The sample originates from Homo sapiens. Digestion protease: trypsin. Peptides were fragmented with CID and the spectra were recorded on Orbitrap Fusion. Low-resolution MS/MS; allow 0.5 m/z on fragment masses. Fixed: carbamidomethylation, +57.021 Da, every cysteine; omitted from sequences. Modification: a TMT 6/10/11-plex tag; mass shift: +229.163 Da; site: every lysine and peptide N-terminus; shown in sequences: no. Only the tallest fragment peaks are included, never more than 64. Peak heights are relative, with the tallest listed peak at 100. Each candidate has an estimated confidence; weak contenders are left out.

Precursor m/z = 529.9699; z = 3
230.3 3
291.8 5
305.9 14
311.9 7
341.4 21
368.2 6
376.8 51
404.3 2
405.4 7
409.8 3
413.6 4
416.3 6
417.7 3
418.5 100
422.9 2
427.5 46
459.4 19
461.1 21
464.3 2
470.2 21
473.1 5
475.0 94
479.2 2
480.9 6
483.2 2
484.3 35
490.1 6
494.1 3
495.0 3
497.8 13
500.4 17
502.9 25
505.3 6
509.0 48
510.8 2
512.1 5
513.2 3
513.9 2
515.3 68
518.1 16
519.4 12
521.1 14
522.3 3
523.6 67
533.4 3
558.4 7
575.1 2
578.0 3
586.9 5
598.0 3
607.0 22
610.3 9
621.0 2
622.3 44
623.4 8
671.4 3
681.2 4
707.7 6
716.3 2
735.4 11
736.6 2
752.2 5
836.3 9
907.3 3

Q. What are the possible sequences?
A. ADGHAATLVM[+15.9949]K
Conf.: very high, 99%

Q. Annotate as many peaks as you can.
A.
622.3,y3
735.4,y4
836.3,y5
558.4,y8++
586.9,y9++
416.3,b2
610.3,b4
305.9,b4++
681.2,b5
341.4,b5++
376.8,b6++
427.5,b7++
533.4,b9++
607.0,b10++
505.3,y2-H2O
475.0,b8-H2O++
418.5,b7-H2O++ or y5++
623.4,y3 isotope
736.6,y4 isotope

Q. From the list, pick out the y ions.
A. y3, y4, y5, y8 and y9.

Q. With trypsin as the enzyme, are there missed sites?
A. Zero missed sites.